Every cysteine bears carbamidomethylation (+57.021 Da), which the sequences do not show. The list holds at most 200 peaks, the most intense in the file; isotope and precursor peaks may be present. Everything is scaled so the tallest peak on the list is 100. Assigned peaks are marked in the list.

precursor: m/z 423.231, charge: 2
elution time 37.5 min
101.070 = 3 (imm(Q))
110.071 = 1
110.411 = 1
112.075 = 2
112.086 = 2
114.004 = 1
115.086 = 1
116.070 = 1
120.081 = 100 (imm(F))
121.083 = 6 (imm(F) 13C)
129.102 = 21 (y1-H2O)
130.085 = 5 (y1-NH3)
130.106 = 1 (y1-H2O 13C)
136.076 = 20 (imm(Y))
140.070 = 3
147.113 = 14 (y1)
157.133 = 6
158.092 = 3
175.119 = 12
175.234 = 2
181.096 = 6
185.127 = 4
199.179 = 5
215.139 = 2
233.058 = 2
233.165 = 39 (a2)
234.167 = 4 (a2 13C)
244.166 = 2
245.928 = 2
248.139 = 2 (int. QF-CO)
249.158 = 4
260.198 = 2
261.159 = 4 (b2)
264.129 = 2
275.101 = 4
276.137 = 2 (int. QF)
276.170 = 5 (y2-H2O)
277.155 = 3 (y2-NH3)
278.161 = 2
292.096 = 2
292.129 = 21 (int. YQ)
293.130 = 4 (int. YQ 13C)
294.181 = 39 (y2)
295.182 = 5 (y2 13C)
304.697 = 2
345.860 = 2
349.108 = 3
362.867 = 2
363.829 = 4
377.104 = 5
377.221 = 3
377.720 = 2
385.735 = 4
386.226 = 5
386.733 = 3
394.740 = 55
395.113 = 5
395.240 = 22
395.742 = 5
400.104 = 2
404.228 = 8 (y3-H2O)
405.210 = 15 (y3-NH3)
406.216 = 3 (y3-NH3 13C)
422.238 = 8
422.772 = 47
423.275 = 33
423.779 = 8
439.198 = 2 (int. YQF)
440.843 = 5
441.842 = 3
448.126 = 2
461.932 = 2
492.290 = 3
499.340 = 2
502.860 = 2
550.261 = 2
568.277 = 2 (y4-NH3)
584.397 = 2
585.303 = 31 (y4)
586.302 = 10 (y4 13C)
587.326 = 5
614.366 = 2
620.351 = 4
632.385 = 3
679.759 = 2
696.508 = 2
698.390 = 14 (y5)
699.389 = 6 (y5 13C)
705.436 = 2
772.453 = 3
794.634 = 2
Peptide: FLYQFK
Match confidence: fairly confident, 90%
Other possibilities: none close
PTMs: none | Formula: C44H60N8O9 | Monoisotopic mass: 844.4483 Da | Bond coverage: 4 of 5 | Neutral mass: 844.447 Da

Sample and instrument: Sample conditions: run type: standard. Precursors were fragmented using HCD. Material: synthetic peptides.